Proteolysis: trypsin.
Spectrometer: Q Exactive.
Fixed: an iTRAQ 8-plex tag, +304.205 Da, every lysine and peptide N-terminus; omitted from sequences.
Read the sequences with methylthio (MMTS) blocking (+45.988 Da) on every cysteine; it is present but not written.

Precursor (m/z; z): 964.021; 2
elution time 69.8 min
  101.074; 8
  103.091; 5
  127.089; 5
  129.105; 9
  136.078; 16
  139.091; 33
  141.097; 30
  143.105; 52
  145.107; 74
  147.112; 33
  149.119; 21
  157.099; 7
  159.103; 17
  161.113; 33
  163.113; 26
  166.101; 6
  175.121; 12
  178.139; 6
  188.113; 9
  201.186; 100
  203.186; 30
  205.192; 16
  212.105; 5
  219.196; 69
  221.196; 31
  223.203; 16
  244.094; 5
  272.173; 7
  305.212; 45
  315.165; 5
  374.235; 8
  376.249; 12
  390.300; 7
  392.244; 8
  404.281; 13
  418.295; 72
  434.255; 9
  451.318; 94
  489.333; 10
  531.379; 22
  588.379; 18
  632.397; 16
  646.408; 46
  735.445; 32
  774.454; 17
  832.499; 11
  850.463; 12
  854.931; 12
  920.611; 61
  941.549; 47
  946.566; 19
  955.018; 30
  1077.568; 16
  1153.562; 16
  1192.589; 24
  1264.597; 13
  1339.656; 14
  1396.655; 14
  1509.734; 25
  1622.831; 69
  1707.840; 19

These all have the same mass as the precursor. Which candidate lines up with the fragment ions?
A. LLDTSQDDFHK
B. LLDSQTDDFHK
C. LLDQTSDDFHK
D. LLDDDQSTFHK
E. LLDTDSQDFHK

C fits best.

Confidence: 0.99
What each peak is: 451.318 = y1 | 588.379 = y2 | 735.445 = y3 | 850.463 = y4 | 1153.562 = y7 | 1396.655 = y9 | 1509.734 = y10 | 418.295 = b1 | 531.379 = b2 | 646.408 = b3 | 774.454 = b4 | 1077.568 = b7 | 1192.589 = b8 | 1339.656 = b9 | 1264.597 = y8-NH3 | 390.300 = a1 | 955.018 = prec-H2O²⁺ | 305.212 = cleaved tag